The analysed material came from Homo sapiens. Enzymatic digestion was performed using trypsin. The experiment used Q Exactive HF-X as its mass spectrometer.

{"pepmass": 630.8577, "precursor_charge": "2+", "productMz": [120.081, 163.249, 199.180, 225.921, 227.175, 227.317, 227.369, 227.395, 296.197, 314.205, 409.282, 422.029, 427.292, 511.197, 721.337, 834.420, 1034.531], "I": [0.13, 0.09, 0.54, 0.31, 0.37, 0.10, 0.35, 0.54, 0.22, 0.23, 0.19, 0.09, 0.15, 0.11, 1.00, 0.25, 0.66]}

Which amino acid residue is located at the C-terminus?
Lysine, K.

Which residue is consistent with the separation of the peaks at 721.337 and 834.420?
A difference of 113.083 is observed; it matches leucine or isoleucine (L/I), residue mass 113.084.

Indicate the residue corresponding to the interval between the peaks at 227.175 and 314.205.
That is a gap of 87.030, so it matches serine (S) (residue mass 87.032).

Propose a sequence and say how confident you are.
LLSLLPLSC[Methylthio]QK, 99%

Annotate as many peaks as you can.
| m/z | ion |
|---|---|
| 199.180 | a2 |
| 227.175 | b2 |
| 296.197 | b3-H2O |
| 314.205 | b3 |
| 409.282 | b4-H2O |
| 427.292 | b4 |
| 511.197 | y4 |
| 721.337 | y6 |
| 834.420 | y7 |
| 1034.531 | y9 |